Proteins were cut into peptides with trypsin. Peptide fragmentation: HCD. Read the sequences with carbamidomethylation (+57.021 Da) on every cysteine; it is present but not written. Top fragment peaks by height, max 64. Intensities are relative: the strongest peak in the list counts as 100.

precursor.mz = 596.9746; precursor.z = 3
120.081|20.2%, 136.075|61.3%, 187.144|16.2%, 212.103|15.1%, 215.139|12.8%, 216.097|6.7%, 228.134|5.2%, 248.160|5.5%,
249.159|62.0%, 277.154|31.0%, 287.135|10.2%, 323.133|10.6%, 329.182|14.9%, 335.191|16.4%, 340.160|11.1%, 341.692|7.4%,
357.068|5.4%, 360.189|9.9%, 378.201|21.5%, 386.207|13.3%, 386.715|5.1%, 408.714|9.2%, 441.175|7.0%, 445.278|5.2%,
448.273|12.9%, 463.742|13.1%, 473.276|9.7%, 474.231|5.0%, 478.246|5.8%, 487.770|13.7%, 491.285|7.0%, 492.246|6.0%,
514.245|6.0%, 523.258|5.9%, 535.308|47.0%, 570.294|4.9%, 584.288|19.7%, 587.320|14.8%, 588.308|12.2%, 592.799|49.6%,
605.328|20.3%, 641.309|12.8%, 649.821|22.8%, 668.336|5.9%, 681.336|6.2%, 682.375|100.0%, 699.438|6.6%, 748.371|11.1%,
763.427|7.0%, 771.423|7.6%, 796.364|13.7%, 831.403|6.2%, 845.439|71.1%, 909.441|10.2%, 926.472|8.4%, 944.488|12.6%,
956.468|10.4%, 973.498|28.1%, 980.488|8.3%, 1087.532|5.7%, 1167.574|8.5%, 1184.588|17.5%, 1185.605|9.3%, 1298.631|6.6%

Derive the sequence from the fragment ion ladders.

The 3+ precursor at m/z 596.9746 corresponds to a neutral mass of 1787.902 Da.

Take water plus a proton (19.018) as the start and read the y series from the C-terminus:
y2 248.160: +229.142 = a gap consistent with K + T
y3 335.191: +87.031 = S
y4 448.273: +113.082 = L/I
y5 535.308: +87.035 = S
y6 682.375: +147.067 = F
y7 845.439: +163.064 = Y
y8 973.498: +128.059 = Q
y9 1087.532: +114.034 = N
y10 1184.588: +97.056 = P
y11 1298.631: +114.043 = N
From the end of the y ladder to the whole peptide (MH+): 490.28 = an unread stretch

b series, read from the N-terminus, starting from a proton (1.007):
b2 277.154: +276.147 = a gap consistent with L/I + Y
b3 378.201: +101.047 = T
b4 491.285: +113.084 = L/I
b5 605.328: +114.043 = N
b? 944.488: +339.160 = an unread stretch

From these steps alone: (276.147 Da)TLNPNQYFSLS(229.142 Da). Any L could be I.

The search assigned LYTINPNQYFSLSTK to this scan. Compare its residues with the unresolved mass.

The gap of 276.147 is LY, calculated 276.147.
The gap of 229.142 is TK, calculated 229.143.
Whole peptide: calculated 1787.909 Da, measured 1787.902.

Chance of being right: 99%
Matched peaks: imm(F) at 120.081, imm(Y) at 136.075, internal TI-CO at 187.144, internal NP at 212.103, internal TI at 215.139, internal IN at 228.134, y2 at 248.160, a2 at 249.159, b2 at 277.154, internal TIN at 329.182, y3 at 335.191, internal PNQ at 340.160, y6++ at 341.692, b3-H2O at 360.189, b3 at 378.201, y4 at 448.273, b4-H2O at 473.276, y8-H2O++ at 478.246, b4 at 491.285, internal YTIN at 492.246, y5 at 535.308, y10-NH3++ at 584.288, b5-H2O at 587.320, y10++ at 592.799, b5 at 605.328, y11-NH3++ at 641.309, y11++ at 649.821, y6 at 682.375, y13-NH3++ at 748.371, y7 at 845.439, b8-H2O at 926.472, b8 at 944.488, y8-NH3 at 956.468, y8 at 973.498, y9 at 1087.532, y10-NH3 at 1167.574, y10 at 1184.588, y11 at 1298.631